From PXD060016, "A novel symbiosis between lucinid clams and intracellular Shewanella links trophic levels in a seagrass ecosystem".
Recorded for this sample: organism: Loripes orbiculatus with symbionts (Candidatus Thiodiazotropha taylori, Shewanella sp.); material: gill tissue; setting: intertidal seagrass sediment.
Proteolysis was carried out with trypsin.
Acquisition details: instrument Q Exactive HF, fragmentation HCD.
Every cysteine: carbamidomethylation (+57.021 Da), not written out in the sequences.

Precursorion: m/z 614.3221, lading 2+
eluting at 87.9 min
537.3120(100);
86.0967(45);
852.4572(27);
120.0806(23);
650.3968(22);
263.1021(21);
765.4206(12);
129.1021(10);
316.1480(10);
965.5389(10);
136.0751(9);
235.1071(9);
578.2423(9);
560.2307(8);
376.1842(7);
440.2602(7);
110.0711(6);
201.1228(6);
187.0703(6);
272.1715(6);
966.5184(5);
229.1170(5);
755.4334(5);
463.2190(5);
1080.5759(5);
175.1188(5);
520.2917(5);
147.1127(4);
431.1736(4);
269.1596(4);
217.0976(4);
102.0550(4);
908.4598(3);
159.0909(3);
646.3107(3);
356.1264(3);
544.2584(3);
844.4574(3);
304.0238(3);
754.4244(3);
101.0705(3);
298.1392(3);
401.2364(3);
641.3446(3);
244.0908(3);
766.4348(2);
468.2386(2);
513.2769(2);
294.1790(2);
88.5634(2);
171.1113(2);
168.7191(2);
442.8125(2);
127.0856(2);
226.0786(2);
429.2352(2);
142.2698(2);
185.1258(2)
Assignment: FDLSDIPPAPR
ID confidence: almost certain, 99%
Other contenders: nothing close
Mods: none; Molecular formula: C56H86N14O17; Error: +0.1 ppm; Backbone bonds with an ion: 9 of 10; Neutral mass: 1226.630 Da
Fragment matches:
y5	537.3120
immonium L/I	86.0967
y8	852.4572
immonium F	120.0806
y6	650.3968
b2	263.1021
y7	765.4206
internal DLS	316.1480
y9	965.5389
a2	235.1071
b5	578.2423
b5-H2O	560.2307
b3	376.1842
y4	440.2602
internal LS	201.1228
y2	272.1715
internal DL	229.1170
b4	463.2190
y10	1080.5759
y1	175.1188
y5-NH3	520.2917
internal DLSD	431.1736
y5^2+	269.1596
internal DLS-H2O	298.1392
internal LSDI	429.2352